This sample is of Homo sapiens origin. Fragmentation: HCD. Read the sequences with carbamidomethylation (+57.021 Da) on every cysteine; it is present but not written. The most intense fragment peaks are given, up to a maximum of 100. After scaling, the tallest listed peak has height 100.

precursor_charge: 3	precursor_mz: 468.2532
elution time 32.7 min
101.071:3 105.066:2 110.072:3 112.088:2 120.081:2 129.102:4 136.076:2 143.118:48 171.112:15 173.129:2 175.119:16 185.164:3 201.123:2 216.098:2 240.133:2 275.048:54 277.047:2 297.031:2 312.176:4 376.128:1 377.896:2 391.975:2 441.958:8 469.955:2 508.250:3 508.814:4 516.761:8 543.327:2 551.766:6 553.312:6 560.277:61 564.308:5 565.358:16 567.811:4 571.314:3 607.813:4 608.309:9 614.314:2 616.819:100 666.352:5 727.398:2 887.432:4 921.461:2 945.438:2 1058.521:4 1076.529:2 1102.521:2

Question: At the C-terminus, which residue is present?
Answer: That is arginine (R).

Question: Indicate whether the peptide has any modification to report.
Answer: No modification to report.

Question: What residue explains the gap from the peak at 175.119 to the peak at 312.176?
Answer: Here the gap is 137.057, a match for histidine (H) with its residue mass of 137.059.

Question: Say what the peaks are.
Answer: 175.119 -> y1 +R; 312.176 -> y2 +H; 516.761 -> y7^2; 560.277 -> y8^2 +S; 616.819 -> y9^2 +I; 666.352 -> y10^2 +V; 171.112 -> b2 +AV; 614.314 -> y4-NH3; 727.398 -> y5-NH3; 887.432 -> y6-NH3; 508.250 -> y7-NH3^2; 1102.521 -> y8-NH3; 551.766 -> y8-NH3^2; 607.813 -> y9-H2O^2; 608.309 -> y9-NH3^2; 143.118 -> a2; 173.129 -> internal IS-CO; 201.123 -> internal IS; 216.098 -> internal SQ; 376.128 -> internal SQC; 101.071 -> immonium Q; 110.072 -> immonium H; 112.088 -> immonium R-NH3; 136.076 -> immonium Y

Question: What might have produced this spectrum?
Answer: AVISQCIYRHR - confident

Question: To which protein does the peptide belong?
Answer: ATPase family AAA domain-containing protein 2 (ATAD2, Q6PL18), residues 1357 to 1367.

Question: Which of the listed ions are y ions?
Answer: y1, y2, y7, y8, y9 and y10.

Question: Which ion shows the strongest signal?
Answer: What appears at m/z 616.819 is y9^2, namely the last 9 residues (ISQCIYRHR), charge 2+.

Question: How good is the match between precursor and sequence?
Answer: Calculated m/z 468.2506 implies an error of +5.6 ppm.